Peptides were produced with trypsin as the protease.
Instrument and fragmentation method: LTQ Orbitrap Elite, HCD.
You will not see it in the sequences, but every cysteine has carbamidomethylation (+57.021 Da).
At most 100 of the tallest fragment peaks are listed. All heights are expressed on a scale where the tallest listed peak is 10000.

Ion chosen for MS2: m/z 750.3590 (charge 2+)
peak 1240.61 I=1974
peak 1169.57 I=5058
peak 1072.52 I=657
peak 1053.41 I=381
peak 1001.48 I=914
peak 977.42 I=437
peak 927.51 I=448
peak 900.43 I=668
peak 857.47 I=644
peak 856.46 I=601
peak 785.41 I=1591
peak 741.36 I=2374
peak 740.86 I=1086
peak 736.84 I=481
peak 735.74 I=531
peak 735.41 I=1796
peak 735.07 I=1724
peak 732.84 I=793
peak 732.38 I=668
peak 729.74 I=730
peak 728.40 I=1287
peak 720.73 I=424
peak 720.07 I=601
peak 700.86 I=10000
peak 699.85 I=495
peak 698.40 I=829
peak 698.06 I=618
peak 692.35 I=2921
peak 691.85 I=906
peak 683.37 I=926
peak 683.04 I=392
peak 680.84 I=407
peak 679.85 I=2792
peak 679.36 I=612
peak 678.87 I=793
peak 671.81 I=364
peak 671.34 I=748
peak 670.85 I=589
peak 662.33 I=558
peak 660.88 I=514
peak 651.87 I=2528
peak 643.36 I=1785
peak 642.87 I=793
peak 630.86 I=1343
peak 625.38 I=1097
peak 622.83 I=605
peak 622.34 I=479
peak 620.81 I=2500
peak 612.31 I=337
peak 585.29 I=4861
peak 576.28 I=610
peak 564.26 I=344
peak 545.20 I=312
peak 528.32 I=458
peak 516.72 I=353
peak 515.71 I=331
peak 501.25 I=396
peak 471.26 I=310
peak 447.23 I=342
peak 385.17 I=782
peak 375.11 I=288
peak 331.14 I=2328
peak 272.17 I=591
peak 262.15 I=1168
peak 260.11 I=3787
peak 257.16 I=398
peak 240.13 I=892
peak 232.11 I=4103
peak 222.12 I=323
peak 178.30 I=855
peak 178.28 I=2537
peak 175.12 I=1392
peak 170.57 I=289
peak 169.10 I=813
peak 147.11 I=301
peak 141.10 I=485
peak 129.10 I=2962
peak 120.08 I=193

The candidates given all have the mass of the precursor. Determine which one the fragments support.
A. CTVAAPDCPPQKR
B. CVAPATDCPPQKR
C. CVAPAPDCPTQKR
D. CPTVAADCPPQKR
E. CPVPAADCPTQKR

(B)
Compare the matched b and y ions: 5 for A, 14 for B, 10 for C, 5 for D and 1 for E.

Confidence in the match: 99%
Peaks accounted for: 175.12 (y1); 232.11 (a2); 240.13 (int. APA); 260.11 (b2); 331.14 (b3); 385.17 (int. PATD); 501.25 (y8^2); 528.32 (y4); 545.20 (int. PATDC); 576.28 (y10-18^2); 585.29 (y10^2); 620.81 (y11^2); 625.38 (y5); 741.36 (precursor-18^2); 785.41 (y6); 900.43 (y7); 1001.48 (y8); 1072.52 (y9); 1169.57 (y10); 1240.61 (y11)